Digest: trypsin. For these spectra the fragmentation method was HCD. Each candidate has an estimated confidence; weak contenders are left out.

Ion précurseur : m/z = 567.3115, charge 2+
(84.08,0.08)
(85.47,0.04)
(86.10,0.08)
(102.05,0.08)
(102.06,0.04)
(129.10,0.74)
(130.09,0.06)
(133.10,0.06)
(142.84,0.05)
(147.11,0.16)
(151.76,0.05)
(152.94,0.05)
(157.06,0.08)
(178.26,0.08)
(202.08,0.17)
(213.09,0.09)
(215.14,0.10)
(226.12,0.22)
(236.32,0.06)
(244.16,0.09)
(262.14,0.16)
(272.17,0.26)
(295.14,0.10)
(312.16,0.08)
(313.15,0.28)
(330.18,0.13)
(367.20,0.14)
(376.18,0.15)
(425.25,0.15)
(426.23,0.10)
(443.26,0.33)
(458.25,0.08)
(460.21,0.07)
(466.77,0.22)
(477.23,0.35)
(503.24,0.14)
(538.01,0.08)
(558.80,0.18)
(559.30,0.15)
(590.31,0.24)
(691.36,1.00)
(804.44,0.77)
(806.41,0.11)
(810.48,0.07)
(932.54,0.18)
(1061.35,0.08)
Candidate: SNKITITNDK
Match confidence: very high
Formula: C47H84N14O18; Precursor mass error: -0.3 ppm; Intensity explained: 72%; Cleavages seen: 8 of 9; Precursor neutral mass: 1132.608 Da; Residues whose order the peaks leave open: S1-N2
Ions assigned:
691.36: y6
804.44: y7
129.10: y1-H2O
477.23: y4
443.26: b4
313.15: b3-NH3
590.31: y5
466.77: y8^2+
558.80: precursor-NH3^2+
932.54: y8
202.08: b2
147.11: y1
262.14: y2
376.18: y3
425.25: b4-H2O
330.18: b3
215.14: IT internal
426.23: b4-NH3
86.10: L/I immonium
84.08: K-NH3 immonium
312.16: b3-H2O
460.21: y4-NH3
130.09: y1-NH3